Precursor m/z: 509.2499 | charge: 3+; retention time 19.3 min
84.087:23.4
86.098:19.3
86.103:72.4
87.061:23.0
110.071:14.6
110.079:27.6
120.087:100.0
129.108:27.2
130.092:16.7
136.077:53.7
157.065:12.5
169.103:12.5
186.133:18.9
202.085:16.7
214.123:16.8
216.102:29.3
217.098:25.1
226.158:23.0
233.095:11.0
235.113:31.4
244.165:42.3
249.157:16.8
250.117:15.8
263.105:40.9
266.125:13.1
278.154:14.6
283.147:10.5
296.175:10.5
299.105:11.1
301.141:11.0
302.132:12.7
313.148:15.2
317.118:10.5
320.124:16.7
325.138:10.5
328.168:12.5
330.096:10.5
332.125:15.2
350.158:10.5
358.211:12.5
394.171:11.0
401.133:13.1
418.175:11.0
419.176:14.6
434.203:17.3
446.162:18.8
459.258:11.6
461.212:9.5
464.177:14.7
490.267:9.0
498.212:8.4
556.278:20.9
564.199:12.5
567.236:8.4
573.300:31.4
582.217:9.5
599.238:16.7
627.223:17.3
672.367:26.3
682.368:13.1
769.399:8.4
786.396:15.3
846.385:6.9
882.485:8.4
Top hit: FDSNYLNVNTNPK (prob. 0.99)
Modified residues: none | Calculated mass: 1524.7209 Da | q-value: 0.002
Labelled peaks: 244.165 is y2, 358.211 is y3, 459.258 is y4, 573.300 is y5, 672.367 is y6, 786.396 is y7, 263.105 is b2, 464.177 is b4, 627.223 is b5, 226.158 is y2-H2O, 556.278 is y5-NH3, 278.154 is y5-H2O++, 328.168 is y6-NH3++, 769.399 is y7-NH3, 882.485 is y8-NH3, 332.125 is b3-H2O, 446.162 is b4-H2O, 235.113 is a2, 599.238 is a5, 313.148 is TNP internal, 490.267 is YLNV internal, 86.098 is imm(L/I), 136.077 is imm(Y)

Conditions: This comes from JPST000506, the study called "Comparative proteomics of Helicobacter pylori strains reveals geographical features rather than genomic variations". Recorded for this sample: organism: Helicobacter pylori. Digestion enzyme: trypsin.